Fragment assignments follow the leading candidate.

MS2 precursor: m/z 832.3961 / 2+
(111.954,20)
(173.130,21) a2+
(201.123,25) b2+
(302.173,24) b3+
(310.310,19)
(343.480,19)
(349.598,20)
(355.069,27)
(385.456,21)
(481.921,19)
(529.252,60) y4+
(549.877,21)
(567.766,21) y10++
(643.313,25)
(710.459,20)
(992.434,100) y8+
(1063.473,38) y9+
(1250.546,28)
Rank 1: SLTLDAAPDHNPPC[Carbamidomethyl]R
Estimated confidence: high
PTMs: carbamidomethylation on C14
Matched intensity: 55%
Bonds covered: 6 of 14
Species: Homo sapiens
Stretches of unproven order: S1-L2, L4-D5, P8-N11, P12-R15

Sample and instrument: Source species: Homo sapiens. The sample: material: nuclear extract; genotype: doxycycline-inducible 3xFlag-VCX3A; extract: anti-Flag immunoprecipitate. Cleavage enzyme: trypsin. The instrument in this experiment was Q Exactive HF; ions were fragmented by HCD.